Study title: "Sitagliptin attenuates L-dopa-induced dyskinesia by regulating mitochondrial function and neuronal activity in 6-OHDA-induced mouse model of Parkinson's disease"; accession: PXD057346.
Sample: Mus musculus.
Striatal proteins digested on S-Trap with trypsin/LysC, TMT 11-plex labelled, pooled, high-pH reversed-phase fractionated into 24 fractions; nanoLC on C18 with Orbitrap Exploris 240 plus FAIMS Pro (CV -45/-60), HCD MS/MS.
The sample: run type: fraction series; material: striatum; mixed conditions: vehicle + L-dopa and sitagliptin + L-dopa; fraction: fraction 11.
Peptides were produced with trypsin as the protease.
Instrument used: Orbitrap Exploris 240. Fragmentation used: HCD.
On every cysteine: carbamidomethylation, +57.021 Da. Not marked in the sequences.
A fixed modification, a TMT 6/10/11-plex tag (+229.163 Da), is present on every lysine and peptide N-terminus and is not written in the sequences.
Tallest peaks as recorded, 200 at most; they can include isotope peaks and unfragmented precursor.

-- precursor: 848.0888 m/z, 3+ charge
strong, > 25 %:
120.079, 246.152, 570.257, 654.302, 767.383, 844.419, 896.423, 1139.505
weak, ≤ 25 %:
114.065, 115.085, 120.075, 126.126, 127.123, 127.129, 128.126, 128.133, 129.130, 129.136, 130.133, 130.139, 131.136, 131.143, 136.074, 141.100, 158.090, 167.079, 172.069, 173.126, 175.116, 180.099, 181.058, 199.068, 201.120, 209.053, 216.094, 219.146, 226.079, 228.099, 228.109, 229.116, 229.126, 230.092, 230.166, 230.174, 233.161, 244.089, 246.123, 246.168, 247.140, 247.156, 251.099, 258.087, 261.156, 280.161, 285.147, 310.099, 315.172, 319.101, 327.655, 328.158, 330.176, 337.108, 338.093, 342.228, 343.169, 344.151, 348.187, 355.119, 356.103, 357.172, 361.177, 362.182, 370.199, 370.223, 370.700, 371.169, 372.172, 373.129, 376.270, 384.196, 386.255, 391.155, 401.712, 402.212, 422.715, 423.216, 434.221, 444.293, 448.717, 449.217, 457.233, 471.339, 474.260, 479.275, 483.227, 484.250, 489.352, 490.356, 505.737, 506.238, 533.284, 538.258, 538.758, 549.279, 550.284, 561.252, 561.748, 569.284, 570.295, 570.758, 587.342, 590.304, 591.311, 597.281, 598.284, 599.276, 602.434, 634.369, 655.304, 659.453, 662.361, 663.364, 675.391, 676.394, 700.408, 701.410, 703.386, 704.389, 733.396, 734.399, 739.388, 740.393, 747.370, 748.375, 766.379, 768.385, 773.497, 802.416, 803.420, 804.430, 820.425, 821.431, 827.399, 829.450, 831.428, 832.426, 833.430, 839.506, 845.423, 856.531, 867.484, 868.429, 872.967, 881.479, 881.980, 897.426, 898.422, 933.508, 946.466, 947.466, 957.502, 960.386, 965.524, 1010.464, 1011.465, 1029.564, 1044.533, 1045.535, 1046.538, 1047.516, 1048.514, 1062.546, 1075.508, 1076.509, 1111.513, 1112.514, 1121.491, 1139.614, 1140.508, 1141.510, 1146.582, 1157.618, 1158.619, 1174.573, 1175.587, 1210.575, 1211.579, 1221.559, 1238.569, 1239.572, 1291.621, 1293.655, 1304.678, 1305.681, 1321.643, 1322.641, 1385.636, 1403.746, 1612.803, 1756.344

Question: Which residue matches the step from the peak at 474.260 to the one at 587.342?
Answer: The interval measures 113.082 and matches leucine or isoleucine (L/I), residue mass 113.084.

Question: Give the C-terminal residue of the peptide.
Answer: R (arginine).

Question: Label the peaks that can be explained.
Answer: 175.116 y1 +R | 246.152 y2 +A | 361.177 y3 +N[+0.9840] | 474.260 y4 +L | 587.342 y5 +I | 747.370 y6 +C | 844.419 y7 +P | 422.715 y7++ | 957.502 y8 +L | 1044.533 y9 +S | 1157.618 y10 +L | 1304.678 y11 +F | 1403.746 y12 +V | 434.221 b2 +GM[+15.9949] | 597.281 b3 +Y | 654.302 b4 +G | 767.383 b5 +I | 896.423 b6 +E | 1010.464 b7 +N | 1139.505 b8 +E | 1238.569 b9 +V | 1385.636 b10 +F | 158.090 y1-NH3 | 229.126 y2-NH3 | 343.169 y3-H2O | 344.151 y3-NH3 | 457.233 y4-NH3 | 827.399 y7-NH3 | 1139.614 y10-H2O | 370.223 b2-CH4SO | 533.284 b3-CH4SO | 590.304 b4-CH4SO | 703.386 b5-CH4SO | 832.426 b6-CH4SO | 946.466 b7-CH4SO | 1075.508 b8-CH4SO | 1121.491 b8-H2O | 1174.573 b9-CH4SO | 1321.643 b10-CH4SO | 569.284 a3 | 739.388 a5 | 868.429 a6 | 1111.513 a8 | 1210.575 a9 | 173.126 LS-CO internal | 201.120 LS internal | 216.094 EN-CO internal | 219.146 VF-CO internal | 226.079 EN-H2O internal | 229.116 EV internal | 230.092 PC-CO internal | 233.161 FL-CO internal | 244.089 EN internal | 247.140 VF internal | 258.087 PC internal | 261.156 FL internal | 330.176 FLS-H2O internal | 348.187 FLS internal | 355.119 ENE-H2O internal | 357.172 IEN internal | 371.169 LPC internal | 373.129 ENE internal | 484.250 LPCI internal | 599.276 PCILN[+0.9840] internal | 120.079 immonium F | 136.074 immonium Y | 230.166 whole tag | 126.126 tag reporter | 127.123 tag reporter | 127.129 tag reporter | 128.126 tag reporter | 128.133 tag reporter | 129.130 tag reporter | 129.136 tag reporter | 130.133 tag reporter | 130.139 tag reporter | 131.136 tag reporter | 131.143 tag reporter | 247.156 y2 13C | 362.182 y3 13C | 372.172 LPC internal 13C | 423.216 y7++ 13C | 591.311 b4-CH4SO 13C | 598.284 b3 13C | 655.304 b4 13C | 704.389 b5-CH4SO 13C | 740.393 a5 13C | 748.375 y6 13C | 768.385 b5 13C | 833.430 b6-CH4SO 13C | 845.423 y7 13C | 897.426 b6 13C | 898.422 b6 13C2 | 947.466 b7-CH4SO 13C | 1011.465 b7 13C | 1045.535 y9 13C | 1046.538 y9 13C2 | 1076.509 b8-CH4SO 13C | 1112.514 a8 13C | 1140.508 b8 13C | 1141.510 b8 13C2 | 1158.619 y10 13C | 1211.579 a9 13C | 1239.572 b9 13C | 1305.681 y11 13C | 1322.641 b10-CH4SO 13C

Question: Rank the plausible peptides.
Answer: GM[+15.9949]YGIENEVFLSLPCILN[+0.9840]AR
Reliability: 0.99
Alternatives: none in contention